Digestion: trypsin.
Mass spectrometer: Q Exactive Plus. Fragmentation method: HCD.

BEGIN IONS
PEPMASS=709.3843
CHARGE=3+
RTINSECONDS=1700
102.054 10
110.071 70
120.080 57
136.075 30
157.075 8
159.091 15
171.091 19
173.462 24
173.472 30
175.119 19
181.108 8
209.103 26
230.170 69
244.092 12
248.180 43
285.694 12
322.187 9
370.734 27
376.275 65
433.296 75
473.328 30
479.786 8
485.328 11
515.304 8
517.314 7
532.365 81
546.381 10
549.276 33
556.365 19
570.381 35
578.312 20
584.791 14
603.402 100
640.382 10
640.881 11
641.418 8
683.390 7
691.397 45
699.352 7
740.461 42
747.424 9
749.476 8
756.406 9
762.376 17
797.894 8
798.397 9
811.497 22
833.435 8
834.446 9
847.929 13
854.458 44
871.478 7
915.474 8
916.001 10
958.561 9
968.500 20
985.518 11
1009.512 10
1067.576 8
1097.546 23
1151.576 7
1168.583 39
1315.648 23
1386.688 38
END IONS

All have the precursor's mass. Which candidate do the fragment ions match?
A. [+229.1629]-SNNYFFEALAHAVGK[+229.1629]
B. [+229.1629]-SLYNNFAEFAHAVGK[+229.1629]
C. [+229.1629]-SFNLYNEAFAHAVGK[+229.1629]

The peptide is [+229.1629]-SFNLYNEAFAHAVGK[+229.1629] (C). Matched b and y ions by option: 11 for A, 15 for B and 20 for C.

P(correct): 99%
Peak identities:
imm(E) 102.054
imm(H) 110.071
imm(F) 120.080
imm(Y) 136.075
internal AH-CO 181.108
internal AH 209.103
intact tag 230.170
internal NE 244.092
y5++ 370.734
y1 376.275
y2 433.296
y7++ 479.786
y8++ 515.304
y3 532.365
b3 578.312
y4 603.402
b4 691.397
y5 740.461
b11++ 762.376
b12++ 797.894
b12++ isotope 798.397
y6 811.497
b5 854.458
y7 958.561
b6 968.500
b7 1097.546
b8 1168.583
b9 1315.648
b10 1386.688